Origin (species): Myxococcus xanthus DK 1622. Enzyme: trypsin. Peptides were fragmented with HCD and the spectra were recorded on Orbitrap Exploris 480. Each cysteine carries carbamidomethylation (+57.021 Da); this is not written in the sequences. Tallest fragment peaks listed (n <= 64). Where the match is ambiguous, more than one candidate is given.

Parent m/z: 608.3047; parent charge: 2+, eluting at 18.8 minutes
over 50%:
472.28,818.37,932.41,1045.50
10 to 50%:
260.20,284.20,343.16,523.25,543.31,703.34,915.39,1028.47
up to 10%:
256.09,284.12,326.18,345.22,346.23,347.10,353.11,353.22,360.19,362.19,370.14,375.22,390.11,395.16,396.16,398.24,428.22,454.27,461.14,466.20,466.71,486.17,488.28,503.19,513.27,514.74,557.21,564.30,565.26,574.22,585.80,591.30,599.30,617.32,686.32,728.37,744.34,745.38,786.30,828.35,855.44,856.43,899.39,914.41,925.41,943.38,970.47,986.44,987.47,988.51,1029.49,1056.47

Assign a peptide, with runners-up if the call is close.
AVLNDCAPDLK, probability 0.99

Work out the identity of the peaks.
{"y8": 932.41, "y9": 1045.50, "y4": 472.28, "y7": 818.37, "y6": 703.34, "y2": 260.20, "y5": 543.31, "y9^2": 523.25, "y8-NH3": 915.39, "internal LND": 343.16, "b3": 284.20, "y9-NH3": 1028.47, "y9-NH3^2": 514.74, "y4-H2O": 454.27, "y8^2": 466.71, "internal NDCA": 461.14, "internal NDC": 390.11, "prec-H2O^2": 599.30, "b5": 513.27, "internal DCA": 347.10, "b7": 744.34, "internal LNDC": 503.19, "y6-NH3": 686.32, "internal APD": 284.12, "b4": 398.24, "y8-H2O": 914.41}

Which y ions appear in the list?
y2, y4, y5, y6, y7, y8 and y9.

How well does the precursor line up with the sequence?
Taking 608.3055 as the calculated m/z, the error equals -1.4 ppm.

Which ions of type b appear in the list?
b3, b4, b5 and b7.